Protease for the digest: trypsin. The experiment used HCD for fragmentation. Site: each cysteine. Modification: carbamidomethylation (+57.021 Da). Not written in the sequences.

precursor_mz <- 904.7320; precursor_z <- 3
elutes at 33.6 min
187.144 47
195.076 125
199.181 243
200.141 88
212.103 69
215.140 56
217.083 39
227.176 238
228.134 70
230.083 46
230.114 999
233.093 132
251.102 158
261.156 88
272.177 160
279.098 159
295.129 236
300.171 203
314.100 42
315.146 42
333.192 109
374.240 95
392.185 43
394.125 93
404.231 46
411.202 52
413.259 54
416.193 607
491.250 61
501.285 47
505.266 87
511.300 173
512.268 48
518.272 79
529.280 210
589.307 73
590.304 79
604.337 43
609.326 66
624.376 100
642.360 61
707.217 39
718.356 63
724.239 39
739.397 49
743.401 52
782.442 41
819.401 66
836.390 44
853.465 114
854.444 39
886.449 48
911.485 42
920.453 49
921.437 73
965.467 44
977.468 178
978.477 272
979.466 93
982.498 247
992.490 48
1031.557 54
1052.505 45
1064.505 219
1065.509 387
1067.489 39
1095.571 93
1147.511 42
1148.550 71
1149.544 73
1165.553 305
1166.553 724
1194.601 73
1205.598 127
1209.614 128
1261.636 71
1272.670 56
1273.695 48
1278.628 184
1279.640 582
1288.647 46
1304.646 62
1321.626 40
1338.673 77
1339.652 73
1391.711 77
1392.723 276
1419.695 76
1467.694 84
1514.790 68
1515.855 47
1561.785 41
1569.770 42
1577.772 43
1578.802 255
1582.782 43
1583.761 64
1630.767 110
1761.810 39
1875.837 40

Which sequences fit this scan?
YDDTDNINMYEENIENDIHLNK
Estimated confidence: 0.99
Also possible: nothing close

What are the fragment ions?
y8 at 982.498; y4 at 511.300; b2 at 279.098; a2 at 251.102; y10 at 1209.614; y7 at 853.465; y13 at 1630.767; y5 at 624.376; y3 at 374.240; y9 at 1095.571; b3 at 394.125; y2 at 261.156; y12 at 1467.694; y11 at 1338.673; y6 at 739.397; y8-NH3 at 965.467; y11-NH3 at 1321.626; y15 at 1875.837; b6-NH3 at 707.217; b6 at 724.239; y14 at 1761.810

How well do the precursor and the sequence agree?
Theoretical m/z = 904.7292, thus error = +3.1 ppm.